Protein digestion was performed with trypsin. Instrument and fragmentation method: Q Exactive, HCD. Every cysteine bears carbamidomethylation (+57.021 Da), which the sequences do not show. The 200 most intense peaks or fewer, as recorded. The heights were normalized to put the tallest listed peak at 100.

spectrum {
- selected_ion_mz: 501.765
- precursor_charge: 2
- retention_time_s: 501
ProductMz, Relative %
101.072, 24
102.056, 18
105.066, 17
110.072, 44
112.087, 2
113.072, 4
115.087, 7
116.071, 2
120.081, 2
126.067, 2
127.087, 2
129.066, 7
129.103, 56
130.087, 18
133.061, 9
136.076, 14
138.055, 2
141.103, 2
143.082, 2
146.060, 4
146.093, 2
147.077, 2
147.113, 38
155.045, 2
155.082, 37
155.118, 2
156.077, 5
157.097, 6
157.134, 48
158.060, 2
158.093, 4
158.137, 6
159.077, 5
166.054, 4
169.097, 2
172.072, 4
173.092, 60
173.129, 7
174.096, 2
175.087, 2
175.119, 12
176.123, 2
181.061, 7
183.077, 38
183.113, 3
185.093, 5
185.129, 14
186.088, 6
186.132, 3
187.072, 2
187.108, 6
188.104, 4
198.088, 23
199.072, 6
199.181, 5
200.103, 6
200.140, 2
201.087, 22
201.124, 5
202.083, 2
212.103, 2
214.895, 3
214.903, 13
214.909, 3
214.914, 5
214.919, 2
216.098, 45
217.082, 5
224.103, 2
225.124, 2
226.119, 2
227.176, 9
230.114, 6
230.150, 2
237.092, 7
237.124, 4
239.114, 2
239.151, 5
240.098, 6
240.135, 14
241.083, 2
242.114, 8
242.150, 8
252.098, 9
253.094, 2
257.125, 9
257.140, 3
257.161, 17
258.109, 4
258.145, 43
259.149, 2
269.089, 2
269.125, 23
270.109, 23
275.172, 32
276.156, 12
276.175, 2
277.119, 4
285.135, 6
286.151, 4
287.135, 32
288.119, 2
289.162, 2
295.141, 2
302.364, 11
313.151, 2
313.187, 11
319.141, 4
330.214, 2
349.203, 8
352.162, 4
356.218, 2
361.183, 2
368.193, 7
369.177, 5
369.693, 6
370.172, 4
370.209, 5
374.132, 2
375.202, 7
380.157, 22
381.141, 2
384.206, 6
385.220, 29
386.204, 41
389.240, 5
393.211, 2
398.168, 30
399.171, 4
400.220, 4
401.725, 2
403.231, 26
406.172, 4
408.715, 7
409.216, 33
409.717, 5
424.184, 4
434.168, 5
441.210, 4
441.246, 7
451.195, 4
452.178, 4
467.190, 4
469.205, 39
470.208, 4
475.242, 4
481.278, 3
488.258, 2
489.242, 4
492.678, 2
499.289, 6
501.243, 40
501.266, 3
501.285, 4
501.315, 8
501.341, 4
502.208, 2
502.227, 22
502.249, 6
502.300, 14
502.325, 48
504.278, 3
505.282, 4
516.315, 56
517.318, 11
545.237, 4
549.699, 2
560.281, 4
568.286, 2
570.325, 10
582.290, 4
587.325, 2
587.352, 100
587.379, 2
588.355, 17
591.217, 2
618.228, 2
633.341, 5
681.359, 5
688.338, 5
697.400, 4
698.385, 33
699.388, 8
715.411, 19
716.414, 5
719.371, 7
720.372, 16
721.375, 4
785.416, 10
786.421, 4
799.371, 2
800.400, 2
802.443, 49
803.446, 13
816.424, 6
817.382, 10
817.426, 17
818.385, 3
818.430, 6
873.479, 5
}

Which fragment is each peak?
immonium Q (101.07), a1+ (102.06), y1-H2O+ (129.10), y1-NH3+ (130.09), y1+ (147.11), AL-CO internal (157.13), AL-CO internal isotope (158.14), AS internal (159.08), a2+ (173.09), a2+ isotope (174.10), b2-H2O+ (183.08), AL internal (185.13), AL internal isotope (186.13), SQ-CO internal (188.10), SQ-H2O internal (198.09), QA internal (200.10), b2+ (201.09), SQ internal (216.10), LQ internal (242.15), QQ internal (257.13), y2-H2O+ (257.16), y2-NH3+ (258.15), y2-NH3+ isotope (259.15), ASQ-H2O internal (269.13), b3-H2O+ (270.11), y2+ (275.17), y2+ isotope (276.18), ASQ internal (287.14), b3+ (288.12), QAL internal (313.19), LQQ internal (370.21), y3-H2O+ (385.22), y3-NH3+ (386.20), y7-NH3++ (393.21), b4-H2O+ (398.17), b4-H2O+ isotope (399.17), SQAL internal (400.22), y7++ (401.73), y3+ (403.23), QALQ internal (441.25), b5-H2O+ (469.21), b5-H2O+ isotope (470.21), y4-NH3+ (499.29), y4+ (516.32), y4+ isotope (517.32), y5-NH3+ (570.33), b6-H2O+ (582.29), y5+ (587.35), y5+ isotope (588.36), y6-NH3+ (698.39), y6-NH3+ isotope (699.39), y6+ (715.41), y6+ isotope (716.41), y7-NH3+ (785.42), y7-NH3+ isotope (786.42), y7+ (802.44), y7+ isotope (803.45), y8+ (873.48)

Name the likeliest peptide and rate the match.
EASQALQQK (confidence 99%)

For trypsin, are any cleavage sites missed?
No, none.

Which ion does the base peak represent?
mz=587.352; ion=y5+; description=the last 5 residues (ALQQK), charge 1+